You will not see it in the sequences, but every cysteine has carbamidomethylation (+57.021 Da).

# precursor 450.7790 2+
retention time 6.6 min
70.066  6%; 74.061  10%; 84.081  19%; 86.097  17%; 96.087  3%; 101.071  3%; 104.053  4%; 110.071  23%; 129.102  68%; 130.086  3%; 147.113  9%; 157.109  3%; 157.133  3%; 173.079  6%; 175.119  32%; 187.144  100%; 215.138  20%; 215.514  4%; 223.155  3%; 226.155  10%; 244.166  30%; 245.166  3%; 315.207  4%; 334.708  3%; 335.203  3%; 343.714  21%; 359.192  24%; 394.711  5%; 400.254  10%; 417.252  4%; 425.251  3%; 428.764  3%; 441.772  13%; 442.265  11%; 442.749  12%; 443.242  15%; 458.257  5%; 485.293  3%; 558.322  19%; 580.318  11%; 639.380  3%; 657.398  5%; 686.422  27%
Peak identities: Imm-P at 70.066, a1+ at 74.061, Imm-K-NH3 at 84.081, Imm-L/I at 86.097, y1-H2O+ at 129.102, y1-NH3+ at 130.086, y1+ at 147.113, a2+ at 187.144, b2+ at 215.138, y2-H2O+ at 226.155, y2+ at 244.166, y3+ at 315.207, y6-H2O++ at 334.708, y6-NH3++ at 335.203, y6++ at 343.714, y7++ at 400.254, p-H2O++ at 441.772, p-NH3++ at 442.265, b4+ at 458.257, y5+ at 558.322, b6-H2O+ at 639.380, b6+ at 657.398, y6+ at 686.422
Shortlist:
  TLKDKAPK | firm
Mods: none; Elemental formula: C40H73N11O12; Monoisotopic mass: 899.5440 Da; Precursor error: -0.6 ppm; Share of listed intensity explained: 71%; From protein: Microtubule-actin cross-linking factor 1 (A0A7M7Q4I4); Location: 7283-7290; Precursor neutral mass: 899.543 Da; Order taken from the database: none

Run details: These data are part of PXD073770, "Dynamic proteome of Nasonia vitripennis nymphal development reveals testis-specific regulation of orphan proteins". The sample was taken from Nasonia vitripennis. Digestion: trypsin. The peptides were measured on Q Exactive HF.